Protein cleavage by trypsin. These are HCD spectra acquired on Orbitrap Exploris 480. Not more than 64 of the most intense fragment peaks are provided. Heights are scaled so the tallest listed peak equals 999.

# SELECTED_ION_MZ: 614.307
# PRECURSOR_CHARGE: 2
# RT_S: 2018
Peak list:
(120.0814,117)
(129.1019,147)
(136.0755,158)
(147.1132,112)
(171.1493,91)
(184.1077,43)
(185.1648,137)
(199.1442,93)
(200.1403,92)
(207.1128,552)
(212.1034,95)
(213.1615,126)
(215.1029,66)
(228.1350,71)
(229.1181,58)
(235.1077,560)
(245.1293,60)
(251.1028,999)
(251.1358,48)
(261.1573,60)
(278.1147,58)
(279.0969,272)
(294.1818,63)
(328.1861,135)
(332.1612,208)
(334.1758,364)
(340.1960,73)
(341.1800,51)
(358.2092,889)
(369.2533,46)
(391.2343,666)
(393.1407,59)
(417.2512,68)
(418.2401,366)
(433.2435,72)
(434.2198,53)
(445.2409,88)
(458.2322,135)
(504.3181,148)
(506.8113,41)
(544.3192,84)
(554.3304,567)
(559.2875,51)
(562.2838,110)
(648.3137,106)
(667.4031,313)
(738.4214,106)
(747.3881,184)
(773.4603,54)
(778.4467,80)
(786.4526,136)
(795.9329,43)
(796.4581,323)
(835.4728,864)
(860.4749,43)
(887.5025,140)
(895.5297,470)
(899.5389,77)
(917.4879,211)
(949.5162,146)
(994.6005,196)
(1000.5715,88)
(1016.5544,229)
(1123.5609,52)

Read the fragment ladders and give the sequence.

For the precursor at m/z 614.307 in charge state 2+, the neutral mass is 1226.599 Da.

For the y series, read from the C-terminus and start from water plus a proton (19.018):
y1 147.1132: +128.0954 = K
y2 294.1818: +147.0686 = F
y3 391.2343: +97.0525 = P
y4 504.3181: +113.0838 = L/I
y6 738.4214: +234.1033 = a gap, perhaps A + Y, or F + S, or H + P
y7 835.4728: +97.0514 = P
y8 949.5162: +114.0434 = N
From the last y ion to the intact peptide (MH+): 278.09 = a gap, perhaps D + Y, or F + M, or M + M(+15.99)

Stepping through the b ions from the N-terminus, beginning from a proton (1.007):
b2 279.0969: +278.0896 = a gap, perhaps D + Y, or F + M, or M + M(+15.99)
b3 393.1407: +114.0438 = N

Combined: <278.0896>NP<234.1033>LPFK. These steps give only the mass of each gap. L is written for L/I.

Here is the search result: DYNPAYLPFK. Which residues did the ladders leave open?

Gap 278.0896 -> DY (278.090)
Gap 234.1033 -> AY (234.100)
Peptide mass: 1226.597 Da (calculated).

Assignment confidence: high, 99%
Peak identities:
147.1132 → y(1)
294.1818 → y(2)
391.2343 → y(3)
504.3181 → y(4)
738.4214 → y(6)
835.4728 → y(7)
418.2401 → y(7)(2+)
949.5162 → y(8)
279.0969 → b(2)
393.1407 → b(3)
129.1019 → y(1)-H2O
251.1028 → a(2)
332.1612 → int(PAY)
120.0814 → immonium F
136.0755 → immonium Y